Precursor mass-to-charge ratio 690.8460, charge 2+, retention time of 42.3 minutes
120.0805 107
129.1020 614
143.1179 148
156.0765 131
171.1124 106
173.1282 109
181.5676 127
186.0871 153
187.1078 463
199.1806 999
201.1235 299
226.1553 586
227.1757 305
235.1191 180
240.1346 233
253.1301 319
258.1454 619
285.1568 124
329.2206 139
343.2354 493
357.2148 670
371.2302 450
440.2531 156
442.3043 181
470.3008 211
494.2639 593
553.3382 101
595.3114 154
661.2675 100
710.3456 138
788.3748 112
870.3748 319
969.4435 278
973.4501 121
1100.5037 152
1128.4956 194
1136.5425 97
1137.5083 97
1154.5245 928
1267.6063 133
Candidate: IIGQVC(+57.02)DTPKSY
Probability: 0.99
Calculated monoisotopic mass: 1379.6755 Da; Precursor error: +1.4 ppm; Matched intensity: 36%; From protein: Mitogen-activated protein kinase kinase kinase 4 (MAP3K4, Q9Y6R4); Residues: 1317-1328; Organism: Homo sapiens; Termini: one end was not made by the enzyme; Residues whose order the peaks leave open: G3-Q4, P9-Y12
Matched peaks: y4 (494.2639), y5 (595.3114), y6 (710.3456), y7 (870.3748), y8 (969.4435), y10 (1154.5245), y11 (1267.6063), b2 (227.1757), y10-NH3 (1137.5083), a2 (199.1806), GQV internal (285.1568)

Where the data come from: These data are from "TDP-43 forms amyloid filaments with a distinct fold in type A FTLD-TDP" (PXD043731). The sample analysed here came from Homo sapiens. The digesting enzyme was chymotrypsin. How were the spectra acquired? On Orbitrap Eclipse, using HCD.